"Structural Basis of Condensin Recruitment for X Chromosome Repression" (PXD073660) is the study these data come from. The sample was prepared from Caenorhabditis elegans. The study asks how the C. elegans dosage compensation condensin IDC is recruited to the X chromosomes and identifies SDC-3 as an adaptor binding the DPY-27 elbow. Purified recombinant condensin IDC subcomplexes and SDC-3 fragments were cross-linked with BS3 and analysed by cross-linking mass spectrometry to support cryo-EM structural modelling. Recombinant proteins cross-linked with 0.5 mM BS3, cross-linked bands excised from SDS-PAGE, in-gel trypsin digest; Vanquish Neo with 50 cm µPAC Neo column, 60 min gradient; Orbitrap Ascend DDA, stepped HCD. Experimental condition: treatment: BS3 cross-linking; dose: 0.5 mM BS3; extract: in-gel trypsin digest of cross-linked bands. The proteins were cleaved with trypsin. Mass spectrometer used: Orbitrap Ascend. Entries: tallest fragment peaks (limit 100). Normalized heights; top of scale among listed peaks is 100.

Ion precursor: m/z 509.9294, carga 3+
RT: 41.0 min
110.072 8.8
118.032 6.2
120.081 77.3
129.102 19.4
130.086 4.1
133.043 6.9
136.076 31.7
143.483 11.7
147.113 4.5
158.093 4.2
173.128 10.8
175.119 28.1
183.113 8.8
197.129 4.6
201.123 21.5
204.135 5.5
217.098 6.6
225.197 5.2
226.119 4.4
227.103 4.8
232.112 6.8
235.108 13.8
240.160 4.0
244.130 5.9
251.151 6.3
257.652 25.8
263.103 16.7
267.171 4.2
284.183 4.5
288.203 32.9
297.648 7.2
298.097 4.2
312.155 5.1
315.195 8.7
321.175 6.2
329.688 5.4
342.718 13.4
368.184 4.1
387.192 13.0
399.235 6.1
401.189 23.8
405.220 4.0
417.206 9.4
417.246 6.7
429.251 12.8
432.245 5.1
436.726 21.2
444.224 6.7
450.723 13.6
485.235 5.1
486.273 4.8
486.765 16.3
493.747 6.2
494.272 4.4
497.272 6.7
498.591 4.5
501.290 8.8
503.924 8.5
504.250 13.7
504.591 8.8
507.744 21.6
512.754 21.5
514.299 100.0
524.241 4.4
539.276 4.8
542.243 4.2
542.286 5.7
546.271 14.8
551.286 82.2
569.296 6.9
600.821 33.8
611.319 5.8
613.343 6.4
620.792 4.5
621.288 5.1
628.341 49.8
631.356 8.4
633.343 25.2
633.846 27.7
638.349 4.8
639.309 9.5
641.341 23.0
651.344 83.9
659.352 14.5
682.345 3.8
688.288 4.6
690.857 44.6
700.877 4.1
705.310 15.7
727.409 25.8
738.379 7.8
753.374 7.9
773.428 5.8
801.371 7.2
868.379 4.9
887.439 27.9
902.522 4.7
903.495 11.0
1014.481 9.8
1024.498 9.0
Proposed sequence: FDKIHC(+57.02)VNPEIR 0.99
Formula: C67H106N20O19S
Calculated monoisotopic mass: 1526.7664 Da
Precursor mass error: -0.0 ppm
Intensity explained: 54%
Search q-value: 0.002
Species: Caenorhabditis elegans
Neutral mass: 1526.766 Da
Order not fixed by the main ion series: none
Peaks accounted for: 110.072 immonium H; 120.081 immonium F; 133.043 immonium C(cam); 158.093 y1-NH3+; 175.119 y1+; 227.103 int PE; 235.108 a2+; 244.130 b4-NH3++; 251.151 int IH; 257.652 y4++; 263.103 b2+; 288.203 y2+; 298.097 int HC(+57.02); 321.175 b5++; 399.235 y3-H2O+; 401.189 b6++; 417.246 y3+; 444.224 y7++; 450.723 b7++; 486.273 b4-H2O+; 494.272 int DKIH; 497.272 y4-NH3+; 503.924 prec-H2O+++; 504.250 prec-NH3+++; 507.744 b8++; 512.754 y8++; 514.299 y4+; 539.276 int KIHC(+57.02); 569.296 y9++; 611.319 y5-NH3+; 613.343 a5+; 620.792 b10++; 628.341 y5+; 633.343 y10++; 633.846 y10++ isotope; 641.341 b5+; 682.345 y11-NH3++; 690.857 y11++; 727.409 y6+; 801.371 b6+; 887.439 y7+; 1014.481 b8+; 1024.498 y8+